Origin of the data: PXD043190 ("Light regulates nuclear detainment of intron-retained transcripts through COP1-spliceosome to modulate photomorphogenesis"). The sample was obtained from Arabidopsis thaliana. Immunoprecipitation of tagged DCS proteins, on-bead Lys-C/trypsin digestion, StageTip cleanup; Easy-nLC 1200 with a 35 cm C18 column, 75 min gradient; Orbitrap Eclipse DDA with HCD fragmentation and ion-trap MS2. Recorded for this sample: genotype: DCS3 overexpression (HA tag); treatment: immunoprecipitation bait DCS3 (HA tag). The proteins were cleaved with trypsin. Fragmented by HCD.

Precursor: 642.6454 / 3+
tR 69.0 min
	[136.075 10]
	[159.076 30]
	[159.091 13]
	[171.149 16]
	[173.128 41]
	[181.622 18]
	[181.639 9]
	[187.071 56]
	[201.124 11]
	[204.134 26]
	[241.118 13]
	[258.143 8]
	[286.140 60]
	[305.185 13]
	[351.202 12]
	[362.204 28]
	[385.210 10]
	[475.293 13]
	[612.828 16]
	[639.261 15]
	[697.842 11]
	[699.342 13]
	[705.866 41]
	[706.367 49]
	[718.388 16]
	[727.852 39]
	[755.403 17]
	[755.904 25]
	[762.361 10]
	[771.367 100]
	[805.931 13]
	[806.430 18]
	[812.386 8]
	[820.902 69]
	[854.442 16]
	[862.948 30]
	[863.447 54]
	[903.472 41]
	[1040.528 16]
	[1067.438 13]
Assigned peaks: y16++ 771.367, y17++ 820.902, b3 286.140, b2 187.071, y9 903.472, y15++ 727.852, a2 159.076, y4 362.204, y2 204.134, y7 718.388, y10 1040.528, y5 475.293, imm(W) 159.091, y14++ 699.342, y3 305.185, b4 385.210, y16-H2O++ 762.361, a3 258.143, y17-NH3++ 812.386
Candidates:
#1 DAVVSGGGGWHGQGWLGTGK (prob. 99%)
Formula: C85H124N26O26 | Mass error: -1.9 ppm | Explained intensity: 56% | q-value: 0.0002 | Protein: Proteinaceous RNase P 1, chloroplastic/mitochondrial (PRORP1, Q66GI4) | Residues: 311-330 | Precursor neutral mass: 1924.914 Da | Order not shown by the fragments: D1-A2, G7-W10, G12-Q13, G14-W15, G19-K20